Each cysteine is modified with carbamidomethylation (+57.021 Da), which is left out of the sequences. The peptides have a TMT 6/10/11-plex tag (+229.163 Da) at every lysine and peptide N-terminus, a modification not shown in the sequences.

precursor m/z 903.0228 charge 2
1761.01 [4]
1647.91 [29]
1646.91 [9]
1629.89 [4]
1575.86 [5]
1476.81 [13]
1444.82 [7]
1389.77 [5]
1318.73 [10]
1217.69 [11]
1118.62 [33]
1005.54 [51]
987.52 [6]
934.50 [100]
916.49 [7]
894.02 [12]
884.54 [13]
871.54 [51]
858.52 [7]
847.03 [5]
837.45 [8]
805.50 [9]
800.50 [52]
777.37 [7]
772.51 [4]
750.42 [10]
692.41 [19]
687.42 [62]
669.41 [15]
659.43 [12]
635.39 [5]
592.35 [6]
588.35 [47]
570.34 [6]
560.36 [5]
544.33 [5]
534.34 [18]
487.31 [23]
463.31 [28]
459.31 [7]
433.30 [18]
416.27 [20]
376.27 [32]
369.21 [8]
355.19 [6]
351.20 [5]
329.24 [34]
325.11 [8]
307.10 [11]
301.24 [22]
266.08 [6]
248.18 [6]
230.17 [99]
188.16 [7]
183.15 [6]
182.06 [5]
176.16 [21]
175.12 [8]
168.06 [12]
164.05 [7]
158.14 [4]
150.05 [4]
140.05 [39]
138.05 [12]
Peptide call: VSATVIAPSGTESK
Probability correct: 99%
Elemental formula: C73[13C]8H139N17[15N]2O26
Calculated monoisotopic mass: 1804.0348 Da
Mass error: -2.1 ppm
Cleavages seen: 12 of 13
Protein: Calponin-homology (CH) domain-containing protein (NEMVEDRAFT_v1g239614, A7RNL3)
Protein positions: 3114-3127
Neutral mass: 1804.031 Da
Peak assignments: y1 = 376.27, y2 = 463.31, y3 = 592.35, y5 = 750.42, y6 = 837.45, y7 = 934.50, y8 = 1005.54, y9 = 1118.62, y10 = 1217.69, y11 = 1318.73, y12 = 1389.77, y13 = 1476.81, b1 = 329.24, b2 = 416.27, b3 = 487.31, b4 = 588.35, b5 = 687.42, b6 = 800.50, b7 = 871.54, y7-H2O = 916.49, y8-H2O = 987.52, b4-H2O = 570.34, b5-H2O = 669.41, a1 = 301.24, a3 = 459.31, a4 = 560.36, a5 = 659.43, a6 = 772.51, prec-H2O++ = 894.02, tag ion = 230.17

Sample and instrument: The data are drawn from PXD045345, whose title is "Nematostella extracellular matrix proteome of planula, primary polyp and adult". The sample material stems from Nematostella vectensis. The sample: material: decellularized mesoglea (extracellular matrix). Enzyme: trypsin. The mass spectrometer was Q Exactive.